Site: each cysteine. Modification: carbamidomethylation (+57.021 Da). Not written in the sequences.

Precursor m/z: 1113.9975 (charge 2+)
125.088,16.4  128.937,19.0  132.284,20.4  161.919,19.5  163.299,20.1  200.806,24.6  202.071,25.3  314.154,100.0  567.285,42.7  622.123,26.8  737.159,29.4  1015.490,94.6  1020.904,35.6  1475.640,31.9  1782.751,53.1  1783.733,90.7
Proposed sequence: MSLIGSYDETDSFVDYQTR (60%)
Neutral mass: 2225.980 Da
Peak identities: {"314.15": "b3-H2O", "567.29": "y4", "1015.49": "y8", "1475.64": "y12", "1782.75": "y15"}

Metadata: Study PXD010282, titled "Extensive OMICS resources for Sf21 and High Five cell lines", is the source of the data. Species listed for the study: Spodoptera frugiperda and Trichoplusia ni. Sample conditions: strain: High Five; material: cells; extract: tryptic peptides, high pH reversed-phase prefractionated; method: MaxQuant Andromeda peak list, HCD FTMS. Protein digestion was performed with trypsin. Processing: isotope clusters collapsed and converted to charge 1; other peaks left as measured.